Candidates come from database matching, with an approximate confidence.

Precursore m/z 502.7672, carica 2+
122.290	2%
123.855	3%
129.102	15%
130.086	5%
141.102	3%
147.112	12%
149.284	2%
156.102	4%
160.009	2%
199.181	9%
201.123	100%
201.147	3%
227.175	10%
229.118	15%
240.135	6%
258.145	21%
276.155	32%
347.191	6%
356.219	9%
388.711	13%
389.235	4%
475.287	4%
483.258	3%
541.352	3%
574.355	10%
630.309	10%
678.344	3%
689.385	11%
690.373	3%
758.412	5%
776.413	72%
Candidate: DISDVKAEK, probability 99%
PTMs: none; Chemical formula: C42H73N11O17; Theoretical neutral mass: 1003.5186 Da; Share of listed intensity explained: 79%; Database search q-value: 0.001; Protein: Trimethylamine methyltransferase (CPZ25_013865, A0A4P9C9U6); Measured neutral mass: 1003.520 Da; Peptide ends: one end was not made by the enzyme; Stretches of unproven order: D1-I2
Ion assignments: 129.102: y1-H2O, 130.086: y1-NH3, 147.112: y1, 201.123: a2, 229.118: b2, 258.145: y2-H2O, 276.155: y2, 347.191: y3, 388.711: y7++, 475.287: y4, 574.355: y5, 689.385: y6, 776.413: y7

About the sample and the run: Material from Eubacterium maltosivorans was analysed. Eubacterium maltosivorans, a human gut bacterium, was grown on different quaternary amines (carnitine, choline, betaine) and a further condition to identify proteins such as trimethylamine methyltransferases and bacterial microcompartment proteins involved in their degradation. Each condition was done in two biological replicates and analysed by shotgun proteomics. Experimental condition: material: cells; medium: basal medium with 2.5 g/L peptone and 2.5 g/L yeast extract; treatment: betaine; dose: 20 mM; time: late exponential phase. Peptides were generated by digestion with trypsin. Tandem mass spectra were obtained on Orbitrap Exploris 480 by means of HCD fragmentation.